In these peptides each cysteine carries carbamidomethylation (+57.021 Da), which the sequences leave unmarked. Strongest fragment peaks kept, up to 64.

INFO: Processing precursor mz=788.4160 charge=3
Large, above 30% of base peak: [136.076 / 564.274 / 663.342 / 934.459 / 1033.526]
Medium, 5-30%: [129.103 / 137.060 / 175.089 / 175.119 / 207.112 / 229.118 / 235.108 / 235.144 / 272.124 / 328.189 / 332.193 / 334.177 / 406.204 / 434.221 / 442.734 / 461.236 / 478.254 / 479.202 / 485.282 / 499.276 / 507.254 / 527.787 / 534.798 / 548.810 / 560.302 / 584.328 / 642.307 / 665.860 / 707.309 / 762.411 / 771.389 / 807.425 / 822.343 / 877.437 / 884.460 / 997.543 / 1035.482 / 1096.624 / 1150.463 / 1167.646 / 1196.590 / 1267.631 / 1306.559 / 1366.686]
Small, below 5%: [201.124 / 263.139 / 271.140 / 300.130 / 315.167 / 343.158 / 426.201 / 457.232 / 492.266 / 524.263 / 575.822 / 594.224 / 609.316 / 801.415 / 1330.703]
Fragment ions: 175.119 is y1 +R, 406.204 is y4 +GSS, 507.254 is y5 +T, 564.274 is y6 +G, 663.342 is y7 +V, 762.411 is y8 +V, 877.437 is y9 +D, 934.459 is y10 +G, 1033.526 is y11 +V, 1196.590 is y12 +Y, 1267.631 is y13 +A, 1366.686 is y14 +V, 129.103 is b2^2 +KK, 884.460 is b8, 442.734 is b8^2, 997.543 is b9 +I, 499.276 is b9^2, 548.810 is b10^2 +V, 1167.646 is b11 +A, 584.328 is b11^2, 1330.703 is b12 +Y, 665.860 is b12^2, 801.415 is b15^2 +VGD, 434.221 is b8-NH3^2, 207.112 is internal-AY-CO, 235.108 is internal-AY, 235.144 is internal-YV-CO, 263.139 is internal-YV, 272.124 is internal-VGD, 300.130 is internal-NNA, 315.167 is internal-VGTG, 334.177 is internal-VAY, 136.076 is immonium Y
Candidate: KKAQENNAIVAYVGDVVGTGSSR [confident]
PTMs: none
Elemental formula: C100H167N31O35
Calculated monoisotopic mass: 2362.2241 Da
Mass error: +0.9 ppm
Share of listed intensity explained: 71%
Bond coverage: 14 of 22
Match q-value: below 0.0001
Source protein: Aconitate hydratase B (acnB, A0AAI8QH17)
Protein positions: 226-248
Order not fixed by the main ion series: A3-A8, G20-S22

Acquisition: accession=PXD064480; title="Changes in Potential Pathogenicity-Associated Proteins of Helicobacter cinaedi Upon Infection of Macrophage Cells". Source organism: Helicobacter cinaedi CCUG 18818 = ATCC BAA-847. The sample: strain: ATCC BAA-847. Peptides were produced with trypsin as the protease. MS instrument: Q Exactive HF.